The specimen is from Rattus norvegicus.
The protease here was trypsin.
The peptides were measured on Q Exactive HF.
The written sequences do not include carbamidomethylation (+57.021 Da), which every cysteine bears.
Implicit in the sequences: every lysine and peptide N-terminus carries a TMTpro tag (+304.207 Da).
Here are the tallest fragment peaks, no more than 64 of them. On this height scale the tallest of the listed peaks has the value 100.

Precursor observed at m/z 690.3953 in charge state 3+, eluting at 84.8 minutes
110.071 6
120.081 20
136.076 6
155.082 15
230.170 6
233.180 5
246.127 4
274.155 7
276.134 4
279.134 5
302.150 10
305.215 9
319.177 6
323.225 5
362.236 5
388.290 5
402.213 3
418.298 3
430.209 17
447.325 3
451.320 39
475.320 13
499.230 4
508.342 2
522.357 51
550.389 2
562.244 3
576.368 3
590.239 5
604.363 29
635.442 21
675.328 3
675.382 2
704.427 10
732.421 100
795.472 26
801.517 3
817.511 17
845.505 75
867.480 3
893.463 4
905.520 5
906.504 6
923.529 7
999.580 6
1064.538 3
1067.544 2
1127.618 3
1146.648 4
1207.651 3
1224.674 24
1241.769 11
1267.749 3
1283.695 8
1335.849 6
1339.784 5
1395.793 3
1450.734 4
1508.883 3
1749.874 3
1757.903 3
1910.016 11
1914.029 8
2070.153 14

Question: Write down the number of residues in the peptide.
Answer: Its length is 13 residues.

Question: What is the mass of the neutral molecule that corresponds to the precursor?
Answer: By the relation M = (m/z − 1.00728) × 3, M is 2068.164 Da.

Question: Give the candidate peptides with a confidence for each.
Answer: GLEQIPGFQCLAK
Posterior probability: 99%

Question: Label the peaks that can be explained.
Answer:
y1 451.320
y2 522.357
y3 635.442
y4 795.472
y5 923.529
y7 1127.618
y8 1224.674
b1 362.236
b2 475.320
b3 604.363
b4 732.421
b5 845.505
b7 999.580
b8 1146.648
y5-NH3 906.504
y8-NH3 1207.651
a2 447.325
a3 576.368
a4 704.427
a5 817.511
internal-PG 155.082
internal-FQ 276.134
internal-PGF 302.150
internal-PGFQ 430.209
internal-PGFQC 590.239
immonium F 120.081
intact tag 305.215

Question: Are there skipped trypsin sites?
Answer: None.

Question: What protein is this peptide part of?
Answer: Serine hydrolase RBBP9 (Rbbp9, O88350), residues 30 to 42.

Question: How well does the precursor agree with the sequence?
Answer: +0.2 ppm, based on a calculated m/z of 690.3952.

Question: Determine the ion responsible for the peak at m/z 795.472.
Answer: m/z 795.472 is due to y4, that is, the last 4 residues (CLAK), charge 1+.